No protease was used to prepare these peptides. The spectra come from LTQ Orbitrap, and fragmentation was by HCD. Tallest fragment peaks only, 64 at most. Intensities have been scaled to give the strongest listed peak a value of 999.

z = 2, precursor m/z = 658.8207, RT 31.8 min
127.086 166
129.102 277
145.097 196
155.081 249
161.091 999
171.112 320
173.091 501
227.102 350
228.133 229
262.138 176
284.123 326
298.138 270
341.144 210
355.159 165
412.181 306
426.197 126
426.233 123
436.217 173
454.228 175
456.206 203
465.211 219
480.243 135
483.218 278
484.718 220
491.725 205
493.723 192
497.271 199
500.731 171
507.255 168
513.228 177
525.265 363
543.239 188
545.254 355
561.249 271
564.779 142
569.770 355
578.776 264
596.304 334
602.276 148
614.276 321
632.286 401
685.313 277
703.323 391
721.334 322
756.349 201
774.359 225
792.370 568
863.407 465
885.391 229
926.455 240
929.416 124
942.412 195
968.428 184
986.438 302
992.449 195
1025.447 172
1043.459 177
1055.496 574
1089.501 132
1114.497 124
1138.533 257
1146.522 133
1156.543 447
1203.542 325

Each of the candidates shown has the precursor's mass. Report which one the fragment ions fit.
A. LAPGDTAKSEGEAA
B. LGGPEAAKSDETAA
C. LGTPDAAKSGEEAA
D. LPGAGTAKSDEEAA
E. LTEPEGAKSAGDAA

B fits best. Count of matched b and y ions: 7 for A, 20 for B, 7 for C, 6 for D and 5 for E.

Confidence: 99%
Ion assignments: 127.086 GP-CO internal, 145.097 TA-CO internal, 155.081 GP internal, 161.091 y2, 171.112 b2, 173.091 TA internal, 227.102 PE internal, 228.133 b3, 262.138 y3, 284.123 GPE internal, 298.138 PEA internal, 341.144 GGPE internal, 355.159 GPEA internal, 426.233 a5, 436.217 b5-H2O, 454.228 b5, 497.271 a6, 507.255 b6-H2O, 525.265 b6, 545.254 y11^2, 569.770 b12-H2O^2, 578.776 b12^2, 596.304 b7, 602.276 y13^2, 703.323 y7-H2O, 721.334 y7, 774.359 y8-H2O, 792.370 y8, 863.407 y9, 926.455 b10, 992.449 y10, 1055.496 b11, 1089.501 y11, 1138.533 b12-H2O, 1146.522 y12, 1156.543 b12, 1203.542 y13